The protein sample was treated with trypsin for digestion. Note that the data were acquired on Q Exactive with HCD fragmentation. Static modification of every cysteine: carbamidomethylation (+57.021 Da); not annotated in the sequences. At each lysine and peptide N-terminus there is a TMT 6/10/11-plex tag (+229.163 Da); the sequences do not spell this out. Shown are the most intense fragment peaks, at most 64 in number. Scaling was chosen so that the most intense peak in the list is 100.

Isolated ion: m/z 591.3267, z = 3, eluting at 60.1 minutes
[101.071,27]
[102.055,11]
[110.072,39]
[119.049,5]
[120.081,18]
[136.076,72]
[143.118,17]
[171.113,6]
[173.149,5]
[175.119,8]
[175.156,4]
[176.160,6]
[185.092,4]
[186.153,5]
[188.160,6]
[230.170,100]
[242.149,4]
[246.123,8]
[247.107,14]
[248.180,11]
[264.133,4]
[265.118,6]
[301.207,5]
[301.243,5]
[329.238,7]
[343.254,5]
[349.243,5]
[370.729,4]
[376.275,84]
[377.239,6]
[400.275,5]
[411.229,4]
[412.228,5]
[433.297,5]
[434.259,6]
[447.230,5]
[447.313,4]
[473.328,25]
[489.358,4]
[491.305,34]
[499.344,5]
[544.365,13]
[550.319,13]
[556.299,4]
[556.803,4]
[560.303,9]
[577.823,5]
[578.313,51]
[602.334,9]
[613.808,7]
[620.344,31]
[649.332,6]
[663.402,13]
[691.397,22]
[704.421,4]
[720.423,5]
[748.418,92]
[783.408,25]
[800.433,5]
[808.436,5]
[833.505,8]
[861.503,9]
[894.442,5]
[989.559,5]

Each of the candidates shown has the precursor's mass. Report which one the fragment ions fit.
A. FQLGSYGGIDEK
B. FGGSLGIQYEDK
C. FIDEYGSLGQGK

B, i.e. FGGSLGIQYEDK.

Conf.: confident
Identified fragments:
376.275: y1 +K
491.305: y2 +D
620.344: y3 +E
783.408: y4 +Y
377.239: b1 +F
434.259: b2 +G
578.313: b4 +GS
691.397: b5 +L
748.418: b6 +G
861.503: b7 +I
989.559: b8 +Q
602.334: y3-H2O
894.442: y5-NH3
447.230: y5-H2O(2+)
560.303: b4-H2O
349.243: a1
550.319: a4
663.402: a5
720.423: a6
833.505: a7
143.118: LG-CO internal
171.113: LG internal
242.149: IQ internal
101.071: immonium Q
102.055: immonium E
120.081: immonium F
136.076: immonium Y
230.170: tag ion